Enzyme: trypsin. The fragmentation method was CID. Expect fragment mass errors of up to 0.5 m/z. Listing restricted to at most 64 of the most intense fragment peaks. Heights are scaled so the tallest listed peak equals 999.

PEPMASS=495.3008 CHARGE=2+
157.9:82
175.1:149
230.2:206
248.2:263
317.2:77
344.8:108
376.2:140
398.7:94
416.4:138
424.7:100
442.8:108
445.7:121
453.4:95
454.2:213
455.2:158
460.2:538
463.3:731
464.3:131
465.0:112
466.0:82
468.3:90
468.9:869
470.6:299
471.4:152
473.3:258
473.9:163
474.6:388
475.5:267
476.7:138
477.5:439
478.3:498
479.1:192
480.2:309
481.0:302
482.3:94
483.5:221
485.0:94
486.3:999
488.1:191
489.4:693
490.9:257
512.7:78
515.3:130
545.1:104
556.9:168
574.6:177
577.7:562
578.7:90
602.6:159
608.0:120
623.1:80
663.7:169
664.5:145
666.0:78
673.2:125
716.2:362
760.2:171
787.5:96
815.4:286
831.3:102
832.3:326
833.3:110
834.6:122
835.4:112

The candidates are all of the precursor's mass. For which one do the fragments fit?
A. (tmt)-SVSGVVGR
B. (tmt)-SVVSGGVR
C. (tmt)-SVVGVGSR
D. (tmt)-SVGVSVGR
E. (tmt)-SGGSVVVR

Option B: (tmt)-SVVSGGVR.

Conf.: probable, 95%
Labelled peaks: 175.1 [y1+] | 317.2 [b1+] | 416.4 [b2+] | 486.3 [precursor-H2O++] | 515.3 [b3+] | 716.2 [b6+] | 815.4 [b7+]